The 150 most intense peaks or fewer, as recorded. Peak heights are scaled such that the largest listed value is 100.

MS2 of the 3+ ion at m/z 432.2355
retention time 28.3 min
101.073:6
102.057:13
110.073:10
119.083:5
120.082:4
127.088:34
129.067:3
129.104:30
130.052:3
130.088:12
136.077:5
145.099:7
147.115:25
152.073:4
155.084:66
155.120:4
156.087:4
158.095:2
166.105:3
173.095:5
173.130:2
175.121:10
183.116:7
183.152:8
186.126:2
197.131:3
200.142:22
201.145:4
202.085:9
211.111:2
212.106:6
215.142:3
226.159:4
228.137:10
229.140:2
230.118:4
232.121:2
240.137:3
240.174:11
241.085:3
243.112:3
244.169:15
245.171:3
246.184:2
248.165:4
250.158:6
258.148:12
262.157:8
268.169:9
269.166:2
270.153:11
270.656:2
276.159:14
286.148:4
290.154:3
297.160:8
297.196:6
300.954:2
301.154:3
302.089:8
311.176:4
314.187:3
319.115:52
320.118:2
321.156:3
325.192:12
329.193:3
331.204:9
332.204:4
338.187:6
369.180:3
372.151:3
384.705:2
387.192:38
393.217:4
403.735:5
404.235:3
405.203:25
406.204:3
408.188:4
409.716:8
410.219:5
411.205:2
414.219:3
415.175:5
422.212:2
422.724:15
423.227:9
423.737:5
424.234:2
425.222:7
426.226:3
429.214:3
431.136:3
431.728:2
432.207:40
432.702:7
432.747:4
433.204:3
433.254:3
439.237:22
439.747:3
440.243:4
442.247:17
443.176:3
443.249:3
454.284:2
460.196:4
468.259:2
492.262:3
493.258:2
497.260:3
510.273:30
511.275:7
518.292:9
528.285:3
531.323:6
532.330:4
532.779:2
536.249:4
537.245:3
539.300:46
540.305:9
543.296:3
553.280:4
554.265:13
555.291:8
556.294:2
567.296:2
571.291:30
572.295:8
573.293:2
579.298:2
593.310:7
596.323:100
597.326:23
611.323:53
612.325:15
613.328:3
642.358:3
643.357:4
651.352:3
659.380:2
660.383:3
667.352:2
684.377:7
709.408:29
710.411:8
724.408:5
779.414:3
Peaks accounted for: 175.121 [y1 +R], 338.187 [y2 +Y], 439.237 [y3 +T], 510.273 [y4 +A], 611.323 [y5 +T], 724.408 [y6 +I], 200.142 [b2 +KA], 314.187 [b3 +N], 442.247 [b4 +Q], 571.291 [b5 +E], 286.148 [b5(2+)], 684.377 [b6 +I], 393.217 [b7(2+) +T], 158.095 [y1-17], 321.156 [y2-17], 422.212 [y3-17], 492.262 [y4-18], 593.310 [y5-18], 183.116 [b2-17], 297.160 [b3-17], 425.222 [b4-17], 553.280 [b5-18], 554.265 [b5-17], 667.352 [b6-17], 384.705 [b7-17(2+)], 543.296 [a5], 101.073 [immonium Q], 102.057 [immonium E], 136.077 [immonium Y], 201.145 [b2+i], 426.226 [b4-17+i], 440.243 [y3+i], 443.249 [b4+i], 511.275 [y4+i], 572.295 [b5+i], 612.325 [y5+i], 613.328 [y5+2i]
Putative peptide: KANQEITATYR (confidence 99%)
PTMs: none | Share of listed intensity explained: 26% | Bond coverage: 9 of 10 | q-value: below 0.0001 | Observed mass: 1293.685 Da

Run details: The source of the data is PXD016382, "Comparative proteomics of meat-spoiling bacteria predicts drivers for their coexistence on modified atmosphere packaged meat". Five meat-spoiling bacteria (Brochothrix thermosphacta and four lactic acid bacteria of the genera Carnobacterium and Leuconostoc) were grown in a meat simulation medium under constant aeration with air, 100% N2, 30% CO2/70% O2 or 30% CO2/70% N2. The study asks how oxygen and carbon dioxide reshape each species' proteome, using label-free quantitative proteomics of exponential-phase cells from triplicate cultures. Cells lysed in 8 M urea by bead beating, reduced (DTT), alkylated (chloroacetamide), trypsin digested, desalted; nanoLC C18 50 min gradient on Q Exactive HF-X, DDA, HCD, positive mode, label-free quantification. Conditions of this sample: material: bacterial cells; medium: meat simulation medium; time: exponential growth phase. Protease: trypsin. MS/MS on Q Exactive HF-X, fragmentation by HCD.